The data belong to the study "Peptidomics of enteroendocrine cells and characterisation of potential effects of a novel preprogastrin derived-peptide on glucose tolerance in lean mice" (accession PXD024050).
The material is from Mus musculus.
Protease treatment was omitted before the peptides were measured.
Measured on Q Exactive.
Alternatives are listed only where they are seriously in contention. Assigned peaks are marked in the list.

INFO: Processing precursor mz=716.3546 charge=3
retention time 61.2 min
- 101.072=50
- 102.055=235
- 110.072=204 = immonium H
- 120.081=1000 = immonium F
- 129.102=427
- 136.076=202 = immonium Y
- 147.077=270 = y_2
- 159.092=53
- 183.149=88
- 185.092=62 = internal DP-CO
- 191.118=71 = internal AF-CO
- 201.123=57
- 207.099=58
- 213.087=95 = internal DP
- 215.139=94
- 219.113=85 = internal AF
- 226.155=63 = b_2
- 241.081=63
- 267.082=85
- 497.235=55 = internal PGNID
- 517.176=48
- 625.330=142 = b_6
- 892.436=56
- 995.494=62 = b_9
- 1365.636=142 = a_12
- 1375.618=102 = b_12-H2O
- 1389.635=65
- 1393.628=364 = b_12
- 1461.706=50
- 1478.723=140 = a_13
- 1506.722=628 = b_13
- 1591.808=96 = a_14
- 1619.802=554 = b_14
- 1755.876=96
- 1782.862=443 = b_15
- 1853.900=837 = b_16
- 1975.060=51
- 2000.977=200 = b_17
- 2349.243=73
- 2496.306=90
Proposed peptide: KPGNIDPC[+57.0215]LC[+57.0215]THLIYAFAG - firm
Molecular formula: C96H147N25O27S2; Error: +3.7 ppm; Matched intensity: 77%; Cleavages seen: 9 of 18; Stretches of unproven order: K1-P2, G3-D6, P7-L9, C10-H12, A18-G19